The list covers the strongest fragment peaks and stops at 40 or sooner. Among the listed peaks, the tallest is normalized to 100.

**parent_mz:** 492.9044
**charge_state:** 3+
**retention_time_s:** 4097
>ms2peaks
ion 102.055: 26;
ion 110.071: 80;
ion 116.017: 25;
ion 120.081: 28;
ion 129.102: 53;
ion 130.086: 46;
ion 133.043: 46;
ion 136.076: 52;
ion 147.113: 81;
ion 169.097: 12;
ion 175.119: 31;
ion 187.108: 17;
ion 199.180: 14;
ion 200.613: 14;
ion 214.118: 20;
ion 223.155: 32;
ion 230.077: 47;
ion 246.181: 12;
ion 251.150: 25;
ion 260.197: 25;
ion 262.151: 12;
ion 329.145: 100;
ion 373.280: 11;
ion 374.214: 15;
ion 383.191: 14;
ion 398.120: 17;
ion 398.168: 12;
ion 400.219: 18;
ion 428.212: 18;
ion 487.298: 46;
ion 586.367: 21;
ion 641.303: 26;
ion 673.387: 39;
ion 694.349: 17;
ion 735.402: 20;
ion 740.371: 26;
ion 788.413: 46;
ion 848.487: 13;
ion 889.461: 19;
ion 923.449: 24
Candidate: VNDVC[Carbamidomethyl]TN[Deamidated]GQDLIK (secure)
Elemental formula: C60H101N17O24S | Calculated monoisotopic mass: 1475.6926 Da | Mass error: -0.8 ppm | Backbone bonds with an ion: 9 of 12 | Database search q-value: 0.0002 | Protein match: Spectrin alpha chain, non-erythrocytic 1 (Sptan1, P16546) | Protein positions: 1926-1938 | Organism: Mus musculus | Order taken from the database: V1-N2, G8-D10
Labelled peaks: y1-H2O at 129.10, y1-NH3 at 130.09, immonium C(cam) at 133.04, y1 at 147.11, b2 at 214.12, y2 at 260.20, b3 at 329.15, y3 at 373.28, a4 at 400.22, b4 at 428.21, y6 at 673.39, y7 at 788.41, y8 at 889.46

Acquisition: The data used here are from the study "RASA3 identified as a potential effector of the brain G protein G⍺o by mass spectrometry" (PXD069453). Origin (species): Mus musculus. Enzymatic digestion was performed using trypsin. Spectra were acquired on Q Exactive Plus.